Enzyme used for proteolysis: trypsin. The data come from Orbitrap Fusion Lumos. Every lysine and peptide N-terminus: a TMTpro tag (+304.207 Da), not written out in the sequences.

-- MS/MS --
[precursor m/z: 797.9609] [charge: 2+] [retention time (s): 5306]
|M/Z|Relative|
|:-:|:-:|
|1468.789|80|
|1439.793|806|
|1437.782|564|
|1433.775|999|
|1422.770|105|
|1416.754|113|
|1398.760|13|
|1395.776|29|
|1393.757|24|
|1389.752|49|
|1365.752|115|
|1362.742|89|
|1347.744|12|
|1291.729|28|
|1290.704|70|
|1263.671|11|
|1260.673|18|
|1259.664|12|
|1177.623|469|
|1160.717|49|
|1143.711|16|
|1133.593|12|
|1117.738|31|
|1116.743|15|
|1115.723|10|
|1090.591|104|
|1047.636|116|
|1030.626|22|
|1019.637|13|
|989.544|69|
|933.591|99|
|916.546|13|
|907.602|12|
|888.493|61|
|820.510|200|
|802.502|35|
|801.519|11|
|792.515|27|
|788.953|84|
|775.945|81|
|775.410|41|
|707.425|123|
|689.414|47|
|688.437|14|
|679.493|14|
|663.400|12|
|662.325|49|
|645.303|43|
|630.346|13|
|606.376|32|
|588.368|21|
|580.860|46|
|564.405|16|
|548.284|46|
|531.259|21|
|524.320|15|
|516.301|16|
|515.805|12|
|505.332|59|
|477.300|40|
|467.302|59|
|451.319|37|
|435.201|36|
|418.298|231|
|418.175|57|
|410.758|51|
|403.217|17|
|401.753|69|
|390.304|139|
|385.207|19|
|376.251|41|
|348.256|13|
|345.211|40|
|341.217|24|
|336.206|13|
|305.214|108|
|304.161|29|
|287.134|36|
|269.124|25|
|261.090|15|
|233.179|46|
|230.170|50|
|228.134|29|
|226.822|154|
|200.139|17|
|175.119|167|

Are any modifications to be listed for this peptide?
No.

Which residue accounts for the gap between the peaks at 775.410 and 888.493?
The residue matching the gap of 113.083 is leucine or isoleucine (L/I), residue mass 113.084.

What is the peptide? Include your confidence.
ISTTLLNLMER, 0.99

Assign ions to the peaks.
* 175.119 = y1
* 287.134 = y2-NH3
* 304.161 = y2
* 305.214 = tag ion
* 341.217 = internal-LLN
* 390.304 = a1
* 403.217 = internal-STTL
* 418.175 = y3-NH3
* 418.298 = b1
* 435.201 = y3
* 505.332 = b2
* 531.259 = y4-NH3
* 548.284 = y4
* 588.368 = b3-H2O
* 606.376 = b3
* 645.303 = y5-NH3
* 662.325 = y5
* 689.414 = b4-H2O
* 707.425 = b4
* 775.410 = y6
* 788.953 = parent-H2O²⁺
* 792.515 = a5
* 802.502 = b5-H2O
* 820.510 = b5
* 888.493 = y7
* 933.591 = b6
* 989.544 = y8
* 1019.637 = a7
* 1047.636 = b7
* 1090.591 = y9
* 1160.717 = b8
* 1177.623 = y10